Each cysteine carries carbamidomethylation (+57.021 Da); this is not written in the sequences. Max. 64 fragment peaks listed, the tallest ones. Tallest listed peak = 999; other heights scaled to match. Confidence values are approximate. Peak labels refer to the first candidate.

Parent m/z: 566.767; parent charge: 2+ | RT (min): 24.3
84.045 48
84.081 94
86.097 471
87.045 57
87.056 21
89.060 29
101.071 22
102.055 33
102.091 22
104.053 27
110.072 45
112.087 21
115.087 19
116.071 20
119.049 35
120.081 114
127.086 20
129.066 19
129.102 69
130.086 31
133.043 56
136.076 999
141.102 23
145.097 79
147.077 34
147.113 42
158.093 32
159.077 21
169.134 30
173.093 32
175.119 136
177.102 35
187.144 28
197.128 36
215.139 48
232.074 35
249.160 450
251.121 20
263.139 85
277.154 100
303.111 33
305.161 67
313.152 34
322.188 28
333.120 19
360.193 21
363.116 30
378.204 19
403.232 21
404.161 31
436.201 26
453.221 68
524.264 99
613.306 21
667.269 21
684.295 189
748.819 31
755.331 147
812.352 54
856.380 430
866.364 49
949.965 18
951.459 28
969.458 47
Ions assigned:
ion	m/z
y1	175.119
y2	322.188
y3	453.221
y4	524.264
y5	684.295
y6	755.331
y7	856.380
y8	969.458
b2	277.154
b3	378.204
y1-NH3	158.093
y2-NH3	305.161
y3-NH3	436.201
y5-NH3	667.269
y8-H2O	951.459
b3-H2O	360.193
a2	249.160
TA-CO internal	145.097
TA internal	173.093
LT-CO internal	187.144
LT-H2O internal	197.128
LT internal	215.139
AC internal	232.074
ACA internal	303.111
TAC internal	333.120
CAM internal	363.116
TACA internal	404.161
L/I immonium	86.097
M immonium	104.053
R-NH3 immonium	112.087
F immonium	120.081
C(cam) immonium	133.043
Y immonium	136.076
Sequence: YLTACAMFR
Probability: 99%
Other candidates: -
Calculated monoisotopic mass: 1131.5205 Da
Matched intensity: 78%
Backbone bonds with an ion: 8 of 8
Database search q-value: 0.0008
Protein's organism: Plasmodium falciparum
Observed mass: 1131.519 Da

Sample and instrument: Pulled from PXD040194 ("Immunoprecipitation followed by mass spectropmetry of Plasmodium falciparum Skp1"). Sample source (organism): Plasmodium falciparum 3D7. Digest: trypsin. The measurements used Q Exactive HF as the mass spectrometer and HCD for fragmentation.